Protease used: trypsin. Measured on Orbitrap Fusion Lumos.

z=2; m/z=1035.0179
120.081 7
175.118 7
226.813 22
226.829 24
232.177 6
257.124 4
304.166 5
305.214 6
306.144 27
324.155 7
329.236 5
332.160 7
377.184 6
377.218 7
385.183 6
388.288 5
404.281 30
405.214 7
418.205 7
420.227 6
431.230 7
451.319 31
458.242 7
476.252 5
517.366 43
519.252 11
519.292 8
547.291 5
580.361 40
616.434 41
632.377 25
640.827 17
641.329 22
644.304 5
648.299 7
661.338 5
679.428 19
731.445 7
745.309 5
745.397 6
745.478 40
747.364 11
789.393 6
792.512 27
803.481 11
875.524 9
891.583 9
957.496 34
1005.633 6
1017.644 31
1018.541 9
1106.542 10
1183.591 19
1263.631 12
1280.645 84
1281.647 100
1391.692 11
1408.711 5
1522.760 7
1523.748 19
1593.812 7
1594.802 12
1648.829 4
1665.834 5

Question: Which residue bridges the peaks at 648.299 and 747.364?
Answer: Here the gap is 99.065, a match for valine (V) with its residue mass of 99.068.

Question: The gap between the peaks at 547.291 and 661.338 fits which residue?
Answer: The separation is 114.047, consistent with asparagine (N) at residue mass 114.043.

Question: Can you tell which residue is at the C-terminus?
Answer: The residue is arginine (R).

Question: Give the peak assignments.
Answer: 175.118 (y1), 418.205 (y4), 519.252 (y5), 648.299 (y6), 747.364 (y7), 957.496 (y9), 1183.591 (y11), 1280.645 (y12), 640.827 (y12 2+), 1408.711 (y13), 1522.760 (y14), 1593.812 (y15), 306.144 (b3), 405.214 (b4), 476.252 (b5), 547.291 (b6), 661.338 (b7), 789.393 (b8), 1263.631 (y12-NH3), 1391.692 (y13-NH3), 458.242 (b5-H2O), 644.304 (b7-NH3), 377.218 (a4), 519.292 (a6), 257.124 (int. AAN), 304.166 (int. GFV), 324.155 (int. PPE), 385.183 (int. AANQ), 120.081 (imm F), 641.329 (y12 2+ iso1), 1281.647 (y12 iso1), 1594.802 (y15 iso1)

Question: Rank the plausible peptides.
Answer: TGFVAANQPPEPIVETGADR [confident]

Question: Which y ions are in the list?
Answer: y1, y4, y5, y6, y7, y9, y11, y12, y13, y14 and y15.

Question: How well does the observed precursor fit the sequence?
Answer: Calculated m/z: 1035.0185; error: -0.6 ppm.

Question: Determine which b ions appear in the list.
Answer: b3, b4, b5, b6, b7 and b8.

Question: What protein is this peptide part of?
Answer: Translation initiation factor IF-2 (infB, Q6MMS6), residues 292 to 311.